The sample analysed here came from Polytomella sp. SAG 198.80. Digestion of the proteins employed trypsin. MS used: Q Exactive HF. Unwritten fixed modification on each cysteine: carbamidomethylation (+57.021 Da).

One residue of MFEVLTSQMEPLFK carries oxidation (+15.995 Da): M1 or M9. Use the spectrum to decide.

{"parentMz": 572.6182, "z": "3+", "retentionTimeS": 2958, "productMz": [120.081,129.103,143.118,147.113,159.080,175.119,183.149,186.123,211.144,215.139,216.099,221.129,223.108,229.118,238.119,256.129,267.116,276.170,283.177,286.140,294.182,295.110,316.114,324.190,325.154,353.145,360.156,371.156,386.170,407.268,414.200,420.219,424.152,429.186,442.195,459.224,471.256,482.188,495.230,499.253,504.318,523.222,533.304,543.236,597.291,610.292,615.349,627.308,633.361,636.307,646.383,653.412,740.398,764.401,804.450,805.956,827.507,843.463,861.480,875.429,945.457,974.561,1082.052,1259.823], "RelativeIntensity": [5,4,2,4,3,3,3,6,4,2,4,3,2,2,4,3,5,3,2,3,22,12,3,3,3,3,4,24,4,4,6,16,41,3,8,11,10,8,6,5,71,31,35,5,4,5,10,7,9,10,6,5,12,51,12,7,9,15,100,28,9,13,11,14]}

The signal assigned to b3+ at 424.152, b4+ at 523.222 and y6+ at 764.401 is compatible with M1 and not with M9. Site assignment: M1 (M(+15.99)FEVLTSQMEPLFK).

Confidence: confident, 99%
Marked peaks:
- y1+, 147.113
- y2+, 294.182
- y3+, 407.268
- y4+, 504.318
- y5+, 633.361
- y6+, 764.401
- b2+, 295.110
- b3+, 424.152
- b4+, 523.222
- b5+, 636.307
- y1-H2O+, 129.103
- y2-H2O+, 276.170
- y5-H2O+, 615.349
- y7-NH3+, 875.429
- b3-CH4SO+, 360.156
- b4-CH4SO+, 459.224
- a2+, 267.116
- a4+, 495.230
- PL-CO internal, 183.149
- PL internal, 211.144
- LT internal, 215.139
- SQ internal, 216.099
- EV internal, 229.118
- imm(F), 120.081